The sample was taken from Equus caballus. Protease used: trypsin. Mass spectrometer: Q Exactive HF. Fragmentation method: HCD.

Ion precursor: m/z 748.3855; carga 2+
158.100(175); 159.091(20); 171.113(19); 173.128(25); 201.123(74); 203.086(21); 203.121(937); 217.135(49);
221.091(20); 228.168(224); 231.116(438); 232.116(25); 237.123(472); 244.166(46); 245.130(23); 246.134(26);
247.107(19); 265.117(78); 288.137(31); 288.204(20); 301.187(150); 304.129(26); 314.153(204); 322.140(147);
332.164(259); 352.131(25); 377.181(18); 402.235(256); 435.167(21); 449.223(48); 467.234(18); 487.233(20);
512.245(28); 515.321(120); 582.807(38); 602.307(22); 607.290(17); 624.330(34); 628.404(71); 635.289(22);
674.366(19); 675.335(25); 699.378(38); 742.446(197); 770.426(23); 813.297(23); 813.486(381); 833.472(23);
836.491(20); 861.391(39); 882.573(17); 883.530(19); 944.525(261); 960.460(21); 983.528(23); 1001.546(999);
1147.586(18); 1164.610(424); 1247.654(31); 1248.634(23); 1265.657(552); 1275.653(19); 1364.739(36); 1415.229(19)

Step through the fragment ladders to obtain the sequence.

The precursor sits at m/z 748.3855 with charge 2+, so the neutral mass is 1494.756 Da.

y ladder (C-terminus first), start = water + proton (19.018):
y2 244.166: +225.148 = perhaps K + P (order unknown)
y3 301.187: +57.021 = G
y4 402.235: +101.048 = T
y5 515.321: +113.086 = L/I
y6 628.404: +113.083 = L/I
y7 742.446: +114.042 = N
y8 813.486: +71.040 = A
y9 944.525: +131.039 = M
y10 1001.546: +57.021 = G
y11 1164.610: +163.064 = Y
y12 1265.657: +101.047 = T
Subtracting the last y ion from MH+: 230.11 = perhaps E + T, or M + V (order unknown)

b series, read from the N-terminus, starting from a proton (1.007):
b2 231.116: +230.109 = perhaps E + T, or M + V (order unknown)
b3 332.164: +101.048 = T

Result: <gap 230.109>TYGMANLLTG<gap 225.148>, incomplete where a mass is shown. I and L are not distinguished.

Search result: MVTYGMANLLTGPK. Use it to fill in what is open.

MV weighs 230.109, for the gap of 230.109.
PK weighs 225.148, for the gap of 225.148.
The peptide's calculated mass is 1494.757 Da.

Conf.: 0.99
Ions assigned: y2 +PK 244.17, y3 +G 301.19, y4 +T 402.24, y5 +L 515.32, y6 +L 628.40, y7 +N 742.45, y8 +A 813.49, y9 +M 944.53, y10 +G 1001.55, y11 +Y 1164.61, y11 2+ 582.81, y12 +T 1265.66, b2 +MV 231.12, b3 +T 332.16, y10-H2O 983.53, y11-NH3 1147.59, y12-H2O 1247.65, y12-NH3 1248.63, y12-H2O 2+ 624.33, b3-H2O 314.15, a2 203.12, int. VT-CO 173.13, int. VT 201.12, int. MA 203.09, int. YG 221.09, int. TY-CO 237.12, int. TY-H2O 247.11, int. TY 265.12, int. TYG-H2O 304.13, int. TYG 322.14, int. YGM 352.13